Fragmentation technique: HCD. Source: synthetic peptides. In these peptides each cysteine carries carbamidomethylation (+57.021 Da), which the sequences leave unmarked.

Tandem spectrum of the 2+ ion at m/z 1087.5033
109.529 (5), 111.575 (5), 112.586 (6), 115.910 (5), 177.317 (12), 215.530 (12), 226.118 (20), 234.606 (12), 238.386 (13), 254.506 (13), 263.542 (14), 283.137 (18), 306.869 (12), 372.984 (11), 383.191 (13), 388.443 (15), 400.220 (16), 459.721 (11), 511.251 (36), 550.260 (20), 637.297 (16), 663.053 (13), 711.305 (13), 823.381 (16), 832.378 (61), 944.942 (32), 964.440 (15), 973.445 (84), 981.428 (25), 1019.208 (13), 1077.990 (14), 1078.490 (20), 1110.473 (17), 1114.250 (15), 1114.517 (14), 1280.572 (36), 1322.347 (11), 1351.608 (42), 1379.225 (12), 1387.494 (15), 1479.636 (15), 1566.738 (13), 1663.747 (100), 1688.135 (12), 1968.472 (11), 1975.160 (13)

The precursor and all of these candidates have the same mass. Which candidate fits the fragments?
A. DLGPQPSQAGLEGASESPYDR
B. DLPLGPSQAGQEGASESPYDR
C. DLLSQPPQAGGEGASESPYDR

A (DLGPQPSQAGLEGASESPYDR). Matched b and y fragment ions: 13 for A, 5 for B and 5 for C.

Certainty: 0.99
Interpreted peaks: 1663.747 [y16] | 973.445 [y19(2+)] | 832.378 [y16(2+)] | 1351.608 [y13] | 1280.572 [y12] | 511.251 [b5] | 944.942 [y18(2+)] | 981.428 [y9] | 1078.490 [prec-H2O(2+)] | 226.118 [int PQ] | 550.260 [y4] | 283.137 [int GPQ] | 1110.473 [y10] | 637.297 [y5] | 823.381 [b8] | 964.440 [y19-H2O(2+)] | 383.191 [b4]